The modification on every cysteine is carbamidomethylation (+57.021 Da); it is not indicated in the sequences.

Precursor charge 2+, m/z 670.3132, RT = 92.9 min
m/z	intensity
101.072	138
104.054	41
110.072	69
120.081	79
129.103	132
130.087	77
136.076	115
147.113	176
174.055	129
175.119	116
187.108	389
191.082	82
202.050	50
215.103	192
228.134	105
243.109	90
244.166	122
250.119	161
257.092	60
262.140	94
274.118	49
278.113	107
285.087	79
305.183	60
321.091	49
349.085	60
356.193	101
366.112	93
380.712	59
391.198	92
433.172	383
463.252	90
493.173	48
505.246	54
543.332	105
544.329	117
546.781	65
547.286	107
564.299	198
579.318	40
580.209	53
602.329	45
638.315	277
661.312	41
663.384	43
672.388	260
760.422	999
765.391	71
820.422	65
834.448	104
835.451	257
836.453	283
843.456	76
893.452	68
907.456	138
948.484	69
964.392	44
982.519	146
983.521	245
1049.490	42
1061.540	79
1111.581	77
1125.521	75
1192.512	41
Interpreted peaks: y1+ +K 147.11, y3+ +SA 305.18, y5+ +SA 463.25, y6+ +T 564.30, y8+ +PV 760.42, y8++ 380.71, y9+ +M(+15.99) 907.46, y10+ +W(+31.99) 1125.52, b2+ +DV 215.10, b3+ +W(+31.99) 433.17, b4+ +M(+15.99) 580.21, y1-H2O+ 129.10, y1-NH3+ 130.09, y9-CH4SO+ 843.46, a2+ 187.11, parent-CH4SO++ 638.32, parent-H2O++ 661.31, M immonium 104.05
Candidates:
  DVW(+31.99)M(+15.99)PVTSASAK, highly likely
Modified residues: dioxidation on W3 and oxidation on M4
Formula: C57H90N14O21S
Calculated mass: 1338.6126 Da
Explained intensity: 43%
Cleavages seen: 7 of 11
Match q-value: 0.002
Protein match: Titin (TTN, Q8WZ42)
Protein positions: 17884-17895
Taxon: Homo sapiens
Observed mass: 1338.612 Da
Order not fixed by the main ion series: D1-V2, P5-V6, S8-A9, S10-A11

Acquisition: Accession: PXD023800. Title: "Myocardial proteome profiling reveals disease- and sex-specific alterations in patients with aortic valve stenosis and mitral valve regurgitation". organism=Homo sapiens. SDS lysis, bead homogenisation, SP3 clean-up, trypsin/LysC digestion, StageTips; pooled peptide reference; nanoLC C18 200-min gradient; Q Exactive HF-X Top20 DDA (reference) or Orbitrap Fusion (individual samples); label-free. Experimental condition: run type: pooled QC; method: Q Exactive HF-X, label-free data-dependent acquisition, unfractionated. Digestion enzyme: trypsin. The fragmentation method was HCD.